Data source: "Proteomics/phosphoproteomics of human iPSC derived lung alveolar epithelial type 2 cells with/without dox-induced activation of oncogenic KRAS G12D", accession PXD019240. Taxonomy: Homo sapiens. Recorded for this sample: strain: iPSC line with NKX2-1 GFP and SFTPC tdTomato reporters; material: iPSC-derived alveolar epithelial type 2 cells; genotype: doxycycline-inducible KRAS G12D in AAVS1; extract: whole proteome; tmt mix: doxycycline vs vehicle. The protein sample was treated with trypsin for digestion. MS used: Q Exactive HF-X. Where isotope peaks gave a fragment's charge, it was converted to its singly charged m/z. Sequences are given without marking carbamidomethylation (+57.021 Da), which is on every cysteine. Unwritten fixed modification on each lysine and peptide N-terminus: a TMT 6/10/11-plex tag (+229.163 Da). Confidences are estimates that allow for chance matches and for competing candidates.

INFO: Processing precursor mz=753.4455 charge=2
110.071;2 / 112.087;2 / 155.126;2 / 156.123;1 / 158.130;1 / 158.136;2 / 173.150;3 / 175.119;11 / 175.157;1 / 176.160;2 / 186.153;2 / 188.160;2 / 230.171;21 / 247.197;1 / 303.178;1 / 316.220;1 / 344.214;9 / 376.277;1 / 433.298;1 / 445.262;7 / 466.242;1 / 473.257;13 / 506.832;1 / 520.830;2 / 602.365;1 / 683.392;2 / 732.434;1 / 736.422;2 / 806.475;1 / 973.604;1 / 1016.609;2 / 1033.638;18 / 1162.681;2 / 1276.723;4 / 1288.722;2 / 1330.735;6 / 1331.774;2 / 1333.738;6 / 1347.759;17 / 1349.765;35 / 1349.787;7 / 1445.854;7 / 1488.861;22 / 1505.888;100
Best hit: NEPIKYQR
Conf.: 99%
Formula: C62[13C]8H114N16[15N]2O18
Mass error: -0.2 ppm
Matched intensity: 60%
Bonds covered: 6 of 7
Order not fixed by the main ion series: P3-I4
Peak assignments:
m/z 175.119: y1
m/z 303.178: y2
m/z 466.242: y3
m/z 1033.638: y6
m/z 1162.681: y7
m/z 344.214: b1
m/z 473.257: b2
m/z 683.392: b4
m/z 520.830: b5^2
m/z 602.365: b6^2
m/z 1331.774: b7
m/z 806.475: y4-17
m/z 1016.609: y6-17
m/z 316.220: a1
m/z 445.262: a2
m/z 1505.888: precursor
m/z 112.087: immonium R-17
m/z 230.171: intact tag